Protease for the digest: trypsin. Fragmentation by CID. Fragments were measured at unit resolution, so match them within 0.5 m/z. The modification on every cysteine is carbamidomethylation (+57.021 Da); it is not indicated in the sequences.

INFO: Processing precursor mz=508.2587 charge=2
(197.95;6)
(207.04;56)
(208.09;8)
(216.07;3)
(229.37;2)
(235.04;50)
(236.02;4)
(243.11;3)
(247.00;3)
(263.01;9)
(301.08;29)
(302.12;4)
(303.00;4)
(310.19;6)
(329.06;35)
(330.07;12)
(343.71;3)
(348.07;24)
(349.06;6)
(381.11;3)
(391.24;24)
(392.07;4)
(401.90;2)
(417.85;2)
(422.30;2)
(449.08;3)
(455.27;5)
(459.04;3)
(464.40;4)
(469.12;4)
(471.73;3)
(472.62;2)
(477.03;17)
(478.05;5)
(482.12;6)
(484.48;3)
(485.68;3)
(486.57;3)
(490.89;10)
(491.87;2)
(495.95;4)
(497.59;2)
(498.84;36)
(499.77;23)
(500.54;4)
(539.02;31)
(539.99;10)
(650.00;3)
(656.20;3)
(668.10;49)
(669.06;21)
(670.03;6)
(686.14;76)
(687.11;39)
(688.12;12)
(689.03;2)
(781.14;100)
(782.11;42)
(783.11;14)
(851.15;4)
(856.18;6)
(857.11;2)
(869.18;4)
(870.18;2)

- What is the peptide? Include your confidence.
  #1 SFIEGTAYK [very strong, 99%]

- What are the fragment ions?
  {"a2": 207.04, "b2": 235.04, "y2": 310.19, "b3": 348.07, "y3": 381.11, "y7^2": 391.24, "b4-H2O": 459.04, "b4": 477.03, "b4 13C": 478.05, "y4": 482.12, "p-H2O^2": 498.84, "y5": 539.02, "y5 13C": 539.99, "y6": 668.10, "y6 13C": 669.06, "y7": 781.14, "y7 13C": 782.11, "b8-H2O": 851.15, "b8": 869.18, "b8 13C": 870.18}

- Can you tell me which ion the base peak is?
  It is y7 at m/z 781.14: the last 7 residues (IEGTAYK), charge 1+.

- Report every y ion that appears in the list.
  y2, y3, y4, y5, y6 and y7.

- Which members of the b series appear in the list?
  b2, b3, b4 and b8.

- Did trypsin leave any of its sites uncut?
  No missed cleavages.